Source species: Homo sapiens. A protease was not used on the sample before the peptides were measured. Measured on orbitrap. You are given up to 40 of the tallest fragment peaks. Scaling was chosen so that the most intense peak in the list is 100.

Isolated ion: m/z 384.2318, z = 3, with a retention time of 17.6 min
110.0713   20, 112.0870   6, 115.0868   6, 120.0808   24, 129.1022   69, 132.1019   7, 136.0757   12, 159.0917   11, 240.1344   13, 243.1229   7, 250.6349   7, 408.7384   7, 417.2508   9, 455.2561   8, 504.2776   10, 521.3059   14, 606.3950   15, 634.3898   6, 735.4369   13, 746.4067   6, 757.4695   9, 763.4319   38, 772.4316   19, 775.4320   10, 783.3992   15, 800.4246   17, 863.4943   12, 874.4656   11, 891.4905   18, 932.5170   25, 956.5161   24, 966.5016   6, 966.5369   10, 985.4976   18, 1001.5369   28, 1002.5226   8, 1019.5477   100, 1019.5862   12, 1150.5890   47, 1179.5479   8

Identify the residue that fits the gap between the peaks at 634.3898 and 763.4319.
The spacing of 129.0421 matches glutamate (E), whose residue mass is 129.0426.

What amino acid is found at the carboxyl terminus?
Residue: leucine or isoleucine (L/I).

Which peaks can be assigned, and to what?
763.4319 b6, 110.0713 immonium H, 891.4905 b7, 606.3950 a5, 521.3059 b4, 735.4369 a6, 1019.5862 b8, 863.4943 a7, 874.4656 b7-NH3, 504.2776 b4-NH3, 132.1019 y1, 112.0870 immonium R-NH3, 634.3898 b5, 746.4067 b6-NH3

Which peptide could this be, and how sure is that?
  RRAHLEQKI [high, 99%]